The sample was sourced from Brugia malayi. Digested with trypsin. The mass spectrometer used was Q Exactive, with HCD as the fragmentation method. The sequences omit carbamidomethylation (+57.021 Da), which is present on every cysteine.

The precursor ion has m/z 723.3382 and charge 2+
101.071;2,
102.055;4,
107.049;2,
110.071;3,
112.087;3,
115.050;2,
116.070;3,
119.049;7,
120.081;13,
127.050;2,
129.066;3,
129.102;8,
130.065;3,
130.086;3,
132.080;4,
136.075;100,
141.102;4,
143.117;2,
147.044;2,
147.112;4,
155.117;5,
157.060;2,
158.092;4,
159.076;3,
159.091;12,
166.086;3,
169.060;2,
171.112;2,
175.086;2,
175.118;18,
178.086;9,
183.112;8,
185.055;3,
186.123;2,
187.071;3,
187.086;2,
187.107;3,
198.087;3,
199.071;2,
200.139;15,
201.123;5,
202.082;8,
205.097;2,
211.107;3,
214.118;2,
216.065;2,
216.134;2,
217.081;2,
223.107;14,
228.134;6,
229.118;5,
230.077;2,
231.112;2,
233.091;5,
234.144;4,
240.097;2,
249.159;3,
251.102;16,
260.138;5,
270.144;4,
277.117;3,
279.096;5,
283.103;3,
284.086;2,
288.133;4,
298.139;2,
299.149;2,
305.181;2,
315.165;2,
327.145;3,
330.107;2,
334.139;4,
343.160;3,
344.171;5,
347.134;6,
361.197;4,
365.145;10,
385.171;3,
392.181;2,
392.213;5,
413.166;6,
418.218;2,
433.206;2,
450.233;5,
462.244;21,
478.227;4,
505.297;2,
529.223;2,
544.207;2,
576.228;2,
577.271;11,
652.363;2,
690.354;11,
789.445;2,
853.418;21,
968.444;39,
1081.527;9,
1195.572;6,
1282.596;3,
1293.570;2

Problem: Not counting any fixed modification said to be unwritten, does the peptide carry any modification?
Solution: The answer is no.

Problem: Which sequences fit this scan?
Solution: YSNIDYLDTWR
P(correct): 99%
Next best: n/a

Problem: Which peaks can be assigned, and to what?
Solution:
112.087  imm R-NH3
136.075  imm Y
158.092  y1-NH3
159.091  imm W
175.118  y1
199.071  internal DT-H2O
200.139  internal NI-CO
201.123  internal ID-CO
202.082  internal SN
217.081  internal DT
223.107  a2
228.134  internal NI
229.118  internal ID
233.091  b2-H2O
251.102  b2
260.138  internal TW-CO
279.096  internal DY
288.133  internal TW
315.165  internal SNI
343.160  internal NID
344.171  y2-NH3
347.134  b3-H2O
361.197  y2
365.145  b3
392.181  internal IDY
450.233  a4
462.244  y3
478.227  b4
576.228  b5-NH3
577.271  y4
690.354  y5
853.418  y6
968.444  y7
1081.527  y8
1195.572  y9
1282.596  y10

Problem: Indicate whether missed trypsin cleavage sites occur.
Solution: Missed sites: 0.